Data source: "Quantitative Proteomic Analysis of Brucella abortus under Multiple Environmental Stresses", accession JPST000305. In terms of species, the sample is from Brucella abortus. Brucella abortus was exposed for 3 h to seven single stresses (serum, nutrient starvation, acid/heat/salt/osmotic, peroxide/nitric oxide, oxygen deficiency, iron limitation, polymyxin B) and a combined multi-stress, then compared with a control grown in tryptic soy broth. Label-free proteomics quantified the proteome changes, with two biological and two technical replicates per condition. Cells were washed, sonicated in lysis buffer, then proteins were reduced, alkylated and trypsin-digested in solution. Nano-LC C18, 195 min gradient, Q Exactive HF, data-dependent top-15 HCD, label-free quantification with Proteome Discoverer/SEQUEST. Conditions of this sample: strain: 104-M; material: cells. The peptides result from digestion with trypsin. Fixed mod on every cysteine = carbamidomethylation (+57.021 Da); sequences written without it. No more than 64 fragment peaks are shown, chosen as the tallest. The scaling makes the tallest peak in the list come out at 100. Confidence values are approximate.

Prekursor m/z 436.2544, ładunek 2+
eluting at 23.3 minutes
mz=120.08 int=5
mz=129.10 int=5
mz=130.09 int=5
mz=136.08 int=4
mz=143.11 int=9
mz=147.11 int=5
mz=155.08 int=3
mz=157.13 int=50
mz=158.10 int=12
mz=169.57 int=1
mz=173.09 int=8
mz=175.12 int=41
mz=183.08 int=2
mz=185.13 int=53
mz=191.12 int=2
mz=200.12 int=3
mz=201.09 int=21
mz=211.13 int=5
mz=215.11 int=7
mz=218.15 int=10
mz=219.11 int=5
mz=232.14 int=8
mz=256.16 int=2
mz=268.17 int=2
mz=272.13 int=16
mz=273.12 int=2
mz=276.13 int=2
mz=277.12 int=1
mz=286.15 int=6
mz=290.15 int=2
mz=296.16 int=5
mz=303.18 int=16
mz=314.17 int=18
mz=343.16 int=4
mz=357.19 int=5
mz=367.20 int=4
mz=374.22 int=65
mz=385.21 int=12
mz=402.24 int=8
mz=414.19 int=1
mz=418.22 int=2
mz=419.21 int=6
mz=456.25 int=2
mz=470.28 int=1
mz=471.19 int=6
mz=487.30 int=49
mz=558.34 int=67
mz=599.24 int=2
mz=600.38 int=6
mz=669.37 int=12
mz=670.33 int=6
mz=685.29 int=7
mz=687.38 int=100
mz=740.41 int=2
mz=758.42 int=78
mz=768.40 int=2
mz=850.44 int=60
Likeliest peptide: IAEAIAAGR
Probability correct: 99%
Elemental formula: C37H66N12O12 | Mass error: +2.2 ppm | Explained intensity: 71% | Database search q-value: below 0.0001 | Protein: Electron transfer flavoprotein-ubiquinone oxidoreductase (BruAb1_0640, Q57EB9) | Position in protein: 356-364
Fragment matches: 175.12 = y1 +R | 232.14 = y2 +G | 303.18 = y3 +A | 374.22 = y4 +A | 487.30 = y5 +I | 558.34 = y6 +A | 687.38 = y7 +E | 758.42 = y8 +A | 185.13 = b2 +IA | 314.17 = b3 +E | 385.21 = b4 +A | 215.11 = y2-NH3 | 286.15 = y3-NH3 | 357.19 = y4-NH3 | 669.37 = y7-H2O | 740.41 = y8-H2O | 296.16 = b3-H2O | 367.20 = b4-H2O | 157.13 = a2 | 256.16 = internal AIA